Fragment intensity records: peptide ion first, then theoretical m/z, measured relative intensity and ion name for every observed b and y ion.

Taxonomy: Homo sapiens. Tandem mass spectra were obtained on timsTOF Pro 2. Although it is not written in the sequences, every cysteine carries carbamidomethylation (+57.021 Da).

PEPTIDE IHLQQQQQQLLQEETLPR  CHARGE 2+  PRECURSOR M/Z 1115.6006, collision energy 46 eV
[
272.1717 (759) "y2+"
748.4100 (999) "b6+"
872.4472 (734) "y7+"
985.5313 (397) "y8+"
1098.6154 (361) "y9+"
]

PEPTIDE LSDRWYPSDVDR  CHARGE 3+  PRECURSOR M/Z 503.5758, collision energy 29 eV
[
290.1459 (206) "y2+"
344.6667 (431) "y6++"
389.2143 (211) "y3+"
426.1983 (246) "y7++"
472.2514 (174) "b4+"
503.2431 (546) "b8++"
504.2412 (340) "y4+"
591.2733 (289) "y5+"
654.8020 (103) "y10++"
658.3307 (295) "b5+"
688.3260 (999) "y6+"
698.3180 (537) "y11++"
821.3940 (500) "b6+"
851.3893 (213) "y7+"
]

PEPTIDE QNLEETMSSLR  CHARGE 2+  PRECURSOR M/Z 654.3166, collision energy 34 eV
[
356.1928 (999) "b3+"
462.2671 (818) "y4+"
593.3076 (824) "y5+"
694.3552 (448) "y6+"
823.3978 (824) "y7+"
952.4404 (954) "y8+"
1065.5245 (590) "y9+"
]